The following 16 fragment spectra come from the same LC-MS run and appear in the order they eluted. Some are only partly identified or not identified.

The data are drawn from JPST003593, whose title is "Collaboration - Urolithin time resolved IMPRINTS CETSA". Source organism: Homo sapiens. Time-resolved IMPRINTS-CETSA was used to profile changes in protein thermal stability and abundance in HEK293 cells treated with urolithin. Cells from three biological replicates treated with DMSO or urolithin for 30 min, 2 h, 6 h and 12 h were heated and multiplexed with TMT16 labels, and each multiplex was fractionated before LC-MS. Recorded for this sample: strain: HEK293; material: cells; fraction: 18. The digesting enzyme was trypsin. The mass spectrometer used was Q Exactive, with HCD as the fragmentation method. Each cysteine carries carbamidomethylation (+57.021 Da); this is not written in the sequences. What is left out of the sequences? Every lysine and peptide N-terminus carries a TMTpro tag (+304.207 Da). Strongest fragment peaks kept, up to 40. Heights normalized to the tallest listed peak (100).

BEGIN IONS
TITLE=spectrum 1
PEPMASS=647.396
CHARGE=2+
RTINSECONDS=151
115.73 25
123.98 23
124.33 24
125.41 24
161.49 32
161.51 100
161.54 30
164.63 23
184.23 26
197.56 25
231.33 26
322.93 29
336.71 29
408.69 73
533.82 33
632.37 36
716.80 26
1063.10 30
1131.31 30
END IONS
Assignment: unknown

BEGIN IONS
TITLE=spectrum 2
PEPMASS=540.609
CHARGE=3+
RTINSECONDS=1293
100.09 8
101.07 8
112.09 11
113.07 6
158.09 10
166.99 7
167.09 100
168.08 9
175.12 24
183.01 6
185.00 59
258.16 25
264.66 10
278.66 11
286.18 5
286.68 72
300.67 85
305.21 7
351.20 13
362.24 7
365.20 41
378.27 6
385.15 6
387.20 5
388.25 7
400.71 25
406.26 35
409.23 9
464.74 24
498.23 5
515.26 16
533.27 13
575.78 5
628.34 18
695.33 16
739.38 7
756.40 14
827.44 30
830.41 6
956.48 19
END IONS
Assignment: not identified

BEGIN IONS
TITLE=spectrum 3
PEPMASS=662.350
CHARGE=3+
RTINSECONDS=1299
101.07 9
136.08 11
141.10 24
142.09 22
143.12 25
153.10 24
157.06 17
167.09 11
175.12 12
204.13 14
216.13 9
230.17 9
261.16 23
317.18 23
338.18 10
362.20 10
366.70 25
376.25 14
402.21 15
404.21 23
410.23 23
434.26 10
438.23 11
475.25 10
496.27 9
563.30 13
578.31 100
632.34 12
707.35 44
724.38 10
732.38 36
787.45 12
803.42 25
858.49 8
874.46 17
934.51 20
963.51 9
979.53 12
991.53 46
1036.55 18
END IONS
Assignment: unidentified

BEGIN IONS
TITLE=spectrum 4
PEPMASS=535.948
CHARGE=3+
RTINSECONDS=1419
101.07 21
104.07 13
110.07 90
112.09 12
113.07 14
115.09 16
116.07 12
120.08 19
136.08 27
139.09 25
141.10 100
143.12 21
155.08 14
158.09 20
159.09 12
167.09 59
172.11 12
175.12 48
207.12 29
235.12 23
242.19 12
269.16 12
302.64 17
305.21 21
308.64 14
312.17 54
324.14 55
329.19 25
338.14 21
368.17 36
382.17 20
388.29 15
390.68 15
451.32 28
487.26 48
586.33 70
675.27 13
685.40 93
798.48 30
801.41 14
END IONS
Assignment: not identified

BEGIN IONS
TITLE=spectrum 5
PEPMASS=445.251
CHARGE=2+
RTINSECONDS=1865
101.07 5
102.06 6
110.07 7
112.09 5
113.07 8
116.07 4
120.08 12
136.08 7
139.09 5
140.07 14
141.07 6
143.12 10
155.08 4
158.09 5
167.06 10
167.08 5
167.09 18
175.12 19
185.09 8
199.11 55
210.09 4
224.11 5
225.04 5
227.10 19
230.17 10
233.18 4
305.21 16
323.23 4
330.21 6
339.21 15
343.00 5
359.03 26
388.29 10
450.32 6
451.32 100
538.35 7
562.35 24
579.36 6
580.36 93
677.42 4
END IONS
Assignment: not identified

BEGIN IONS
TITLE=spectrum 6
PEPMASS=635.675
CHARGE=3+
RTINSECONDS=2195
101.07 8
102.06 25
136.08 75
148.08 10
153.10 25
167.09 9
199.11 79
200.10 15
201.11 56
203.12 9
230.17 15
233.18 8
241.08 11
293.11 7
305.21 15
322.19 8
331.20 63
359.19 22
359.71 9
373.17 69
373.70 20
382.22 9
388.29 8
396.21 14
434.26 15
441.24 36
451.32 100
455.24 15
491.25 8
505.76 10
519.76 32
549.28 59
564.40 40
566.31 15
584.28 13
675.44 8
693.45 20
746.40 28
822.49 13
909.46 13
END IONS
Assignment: not identified

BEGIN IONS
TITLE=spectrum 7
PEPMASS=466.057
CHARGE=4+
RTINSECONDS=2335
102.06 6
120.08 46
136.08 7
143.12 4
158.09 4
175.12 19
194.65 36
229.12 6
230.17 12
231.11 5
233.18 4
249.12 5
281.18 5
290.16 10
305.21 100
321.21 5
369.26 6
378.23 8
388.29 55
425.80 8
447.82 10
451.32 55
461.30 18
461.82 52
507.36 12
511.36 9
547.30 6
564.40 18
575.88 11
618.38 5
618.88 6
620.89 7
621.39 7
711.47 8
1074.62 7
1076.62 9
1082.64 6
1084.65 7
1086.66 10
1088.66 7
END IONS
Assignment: unidentified

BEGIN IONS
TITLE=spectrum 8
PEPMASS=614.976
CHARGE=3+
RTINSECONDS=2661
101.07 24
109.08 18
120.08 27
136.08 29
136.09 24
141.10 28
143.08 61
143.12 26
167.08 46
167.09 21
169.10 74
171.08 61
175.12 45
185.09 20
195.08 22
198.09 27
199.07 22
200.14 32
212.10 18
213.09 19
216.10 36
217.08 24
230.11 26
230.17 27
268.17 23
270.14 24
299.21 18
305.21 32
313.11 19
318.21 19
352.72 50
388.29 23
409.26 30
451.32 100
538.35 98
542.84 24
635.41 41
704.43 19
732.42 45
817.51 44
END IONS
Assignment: no peptide assigned

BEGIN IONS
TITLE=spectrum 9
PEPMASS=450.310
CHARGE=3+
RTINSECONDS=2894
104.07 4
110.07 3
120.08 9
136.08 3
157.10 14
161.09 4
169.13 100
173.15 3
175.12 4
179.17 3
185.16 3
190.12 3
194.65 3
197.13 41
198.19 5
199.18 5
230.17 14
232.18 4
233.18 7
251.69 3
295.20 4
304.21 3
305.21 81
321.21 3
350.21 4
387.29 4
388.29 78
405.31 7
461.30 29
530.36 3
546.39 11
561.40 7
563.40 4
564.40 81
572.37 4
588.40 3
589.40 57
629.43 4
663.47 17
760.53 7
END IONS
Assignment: none found

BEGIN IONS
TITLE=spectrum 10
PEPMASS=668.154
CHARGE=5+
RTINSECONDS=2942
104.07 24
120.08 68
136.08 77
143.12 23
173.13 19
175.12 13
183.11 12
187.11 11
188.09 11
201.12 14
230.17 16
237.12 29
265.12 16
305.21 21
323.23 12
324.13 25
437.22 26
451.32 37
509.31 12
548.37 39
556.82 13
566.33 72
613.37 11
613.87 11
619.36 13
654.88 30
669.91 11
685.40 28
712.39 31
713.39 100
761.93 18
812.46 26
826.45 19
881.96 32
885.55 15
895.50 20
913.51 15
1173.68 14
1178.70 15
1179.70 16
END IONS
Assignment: not identified

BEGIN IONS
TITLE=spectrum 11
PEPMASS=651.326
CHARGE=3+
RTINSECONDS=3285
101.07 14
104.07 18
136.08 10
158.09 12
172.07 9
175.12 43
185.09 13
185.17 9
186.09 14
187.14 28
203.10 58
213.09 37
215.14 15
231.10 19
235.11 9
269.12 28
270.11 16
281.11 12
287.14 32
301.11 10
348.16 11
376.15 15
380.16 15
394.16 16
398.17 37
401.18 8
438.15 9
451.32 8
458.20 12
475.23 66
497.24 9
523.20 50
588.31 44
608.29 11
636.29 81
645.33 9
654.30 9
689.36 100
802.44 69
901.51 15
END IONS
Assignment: none found

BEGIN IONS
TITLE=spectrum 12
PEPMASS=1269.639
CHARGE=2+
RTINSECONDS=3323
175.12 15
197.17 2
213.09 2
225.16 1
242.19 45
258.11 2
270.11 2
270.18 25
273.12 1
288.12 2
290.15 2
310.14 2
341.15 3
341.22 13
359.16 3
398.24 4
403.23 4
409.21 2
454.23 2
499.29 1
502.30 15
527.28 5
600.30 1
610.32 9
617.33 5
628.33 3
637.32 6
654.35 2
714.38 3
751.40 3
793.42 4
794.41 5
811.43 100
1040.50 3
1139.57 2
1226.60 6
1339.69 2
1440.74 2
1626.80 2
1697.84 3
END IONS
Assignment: not identified

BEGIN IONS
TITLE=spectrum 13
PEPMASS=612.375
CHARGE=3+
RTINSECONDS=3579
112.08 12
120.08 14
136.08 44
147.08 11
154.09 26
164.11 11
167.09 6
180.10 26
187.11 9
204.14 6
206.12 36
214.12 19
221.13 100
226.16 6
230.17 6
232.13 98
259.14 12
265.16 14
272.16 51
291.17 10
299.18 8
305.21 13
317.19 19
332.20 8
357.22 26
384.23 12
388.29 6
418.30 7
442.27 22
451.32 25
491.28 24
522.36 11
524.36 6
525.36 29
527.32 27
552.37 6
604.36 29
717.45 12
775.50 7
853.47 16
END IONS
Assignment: no confident match

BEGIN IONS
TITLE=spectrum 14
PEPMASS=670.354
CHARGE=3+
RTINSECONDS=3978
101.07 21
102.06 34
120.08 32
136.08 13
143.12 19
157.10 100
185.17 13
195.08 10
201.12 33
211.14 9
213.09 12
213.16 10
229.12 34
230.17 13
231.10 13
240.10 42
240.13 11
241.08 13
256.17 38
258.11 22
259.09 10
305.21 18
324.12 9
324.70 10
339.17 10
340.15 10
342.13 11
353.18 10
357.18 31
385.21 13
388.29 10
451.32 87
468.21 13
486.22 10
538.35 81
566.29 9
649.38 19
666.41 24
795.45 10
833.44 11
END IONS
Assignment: not identified

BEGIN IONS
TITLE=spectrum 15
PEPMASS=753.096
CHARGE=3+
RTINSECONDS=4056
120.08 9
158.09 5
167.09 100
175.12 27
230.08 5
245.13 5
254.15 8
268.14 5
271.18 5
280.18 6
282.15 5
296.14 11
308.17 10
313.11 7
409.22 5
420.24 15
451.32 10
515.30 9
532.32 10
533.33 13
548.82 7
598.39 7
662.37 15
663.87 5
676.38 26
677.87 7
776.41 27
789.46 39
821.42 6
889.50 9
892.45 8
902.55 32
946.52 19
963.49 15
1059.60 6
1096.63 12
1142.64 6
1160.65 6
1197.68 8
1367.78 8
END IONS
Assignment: not identified

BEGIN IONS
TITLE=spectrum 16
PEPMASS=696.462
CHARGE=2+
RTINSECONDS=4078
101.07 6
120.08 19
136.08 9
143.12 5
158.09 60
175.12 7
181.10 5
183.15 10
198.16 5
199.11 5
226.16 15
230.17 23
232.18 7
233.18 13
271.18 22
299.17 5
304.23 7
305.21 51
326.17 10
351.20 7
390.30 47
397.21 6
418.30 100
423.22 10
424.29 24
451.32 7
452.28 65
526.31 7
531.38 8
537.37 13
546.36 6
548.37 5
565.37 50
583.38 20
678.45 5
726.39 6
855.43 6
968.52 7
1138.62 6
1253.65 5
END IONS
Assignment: unknown